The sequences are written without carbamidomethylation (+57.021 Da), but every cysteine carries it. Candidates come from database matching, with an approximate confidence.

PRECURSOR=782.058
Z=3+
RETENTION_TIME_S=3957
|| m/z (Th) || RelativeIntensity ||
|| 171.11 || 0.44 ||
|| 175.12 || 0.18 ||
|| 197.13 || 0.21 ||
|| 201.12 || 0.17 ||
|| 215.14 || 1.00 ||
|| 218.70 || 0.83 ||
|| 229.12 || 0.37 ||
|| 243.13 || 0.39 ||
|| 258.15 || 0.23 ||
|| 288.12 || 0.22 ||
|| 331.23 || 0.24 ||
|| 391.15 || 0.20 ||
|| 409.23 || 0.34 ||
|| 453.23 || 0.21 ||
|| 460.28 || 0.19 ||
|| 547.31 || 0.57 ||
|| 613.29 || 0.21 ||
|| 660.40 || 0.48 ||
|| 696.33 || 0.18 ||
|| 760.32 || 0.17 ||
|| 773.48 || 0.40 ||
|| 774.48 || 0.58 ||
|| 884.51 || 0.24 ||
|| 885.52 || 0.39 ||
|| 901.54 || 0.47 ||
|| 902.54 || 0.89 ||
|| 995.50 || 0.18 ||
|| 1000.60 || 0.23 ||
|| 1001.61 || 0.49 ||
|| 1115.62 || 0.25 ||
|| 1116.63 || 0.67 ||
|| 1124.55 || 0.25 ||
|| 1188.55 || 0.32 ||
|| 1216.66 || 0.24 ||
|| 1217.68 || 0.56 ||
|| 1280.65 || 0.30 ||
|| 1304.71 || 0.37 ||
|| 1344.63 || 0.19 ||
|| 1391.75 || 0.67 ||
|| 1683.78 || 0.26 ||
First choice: EIIDVSTELGVESVIM[+15.9949]GM[+15.9949]PHR
Confidence: 90%
PTMs: oxidation on M16 and oxidation on M18 | Chemical formula: C99H166N26O35S2 | Theoretical neutral mass: 2343.1450 Da | Intensity explained: 23% | Backbone bonds with an ion: 7 of 20 | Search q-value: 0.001 | From protein: 2-oxoglutarate dehydrogenase, mitochondrial (Ogdh1, A8JNU6) | Location: 287-307 | Protein's organism: Drosophila melanogaster | Observed mass: 2343.152 Da | Order taken from the database: E1-I2, I3-L9, G10-V11, E12-I15, G17-M18, P19-H20
Peak labels:
ion	m/z
y1	175.12
a2	215.14
b2	243.13
y3	409.23
b4-H2O	453.23
y5	613.29
y6-CH4SO	696.33
y6	760.32
y10-CH4SO	1124.55
y10	1188.55
y12	1344.63
Likely interfering peptide: GISSTDVQLLSEALK/2 at m/z 780.93, with b2 171.11, b3 258.15, y3 331.23, y4 460.28, y5 547.31, y9 1000.60

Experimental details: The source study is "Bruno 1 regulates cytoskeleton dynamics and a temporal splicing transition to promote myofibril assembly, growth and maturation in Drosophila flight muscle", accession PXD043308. Source organism: Drosophila melanogaster. The sample: material: flight muscle. The proteins underwent trypsin digestion. The measurements used Q Exactive HF as the mass spectrometer and HCD for fragmentation.